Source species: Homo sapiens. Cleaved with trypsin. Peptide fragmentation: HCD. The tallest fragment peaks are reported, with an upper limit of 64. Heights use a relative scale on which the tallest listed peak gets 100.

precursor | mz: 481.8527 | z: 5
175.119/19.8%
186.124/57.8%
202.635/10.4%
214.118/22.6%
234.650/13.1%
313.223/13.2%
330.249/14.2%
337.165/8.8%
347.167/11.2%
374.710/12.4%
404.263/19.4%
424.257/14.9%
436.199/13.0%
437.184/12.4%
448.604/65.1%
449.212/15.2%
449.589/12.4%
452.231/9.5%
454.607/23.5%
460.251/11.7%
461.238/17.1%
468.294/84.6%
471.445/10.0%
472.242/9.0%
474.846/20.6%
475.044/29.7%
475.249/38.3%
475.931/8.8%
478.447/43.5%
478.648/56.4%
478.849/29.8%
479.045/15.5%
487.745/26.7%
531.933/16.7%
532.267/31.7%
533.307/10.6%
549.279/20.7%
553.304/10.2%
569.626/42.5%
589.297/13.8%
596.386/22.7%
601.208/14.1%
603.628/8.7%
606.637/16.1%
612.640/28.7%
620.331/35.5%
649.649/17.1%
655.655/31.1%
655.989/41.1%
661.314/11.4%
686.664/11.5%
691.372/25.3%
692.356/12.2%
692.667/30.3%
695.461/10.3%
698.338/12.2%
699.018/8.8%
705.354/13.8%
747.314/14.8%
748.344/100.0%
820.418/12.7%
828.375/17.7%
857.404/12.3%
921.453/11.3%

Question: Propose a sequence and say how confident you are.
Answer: KALQEEIDRESGKTEASETRK [0.99]

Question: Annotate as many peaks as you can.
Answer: 202.635 [y3^2+]; 313.223 [b3]; 404.263 [y3]; 424.257 [b4-17]; 452.231 [y8-18^2+]; 461.238 [y8^2+]; 478.447 [p-17^5+]; 478.648 [p-17^5+ 13C]; 478.849 [p-17^5+ 13C2]; 531.933 [y14^3+]; 532.267 [y14^3+ 13C]; 533.307 [y4]; 553.304 [b5-17]; 569.626 [y15^3+]; 612.640 [y16^3+]; 620.331 [y5]; 655.655 [y17^3+]; 655.989 [y17^3+ 13C]; 691.372 [y6]; 698.338 [y18^3+]; 820.418 [y7]; 921.453 [y8]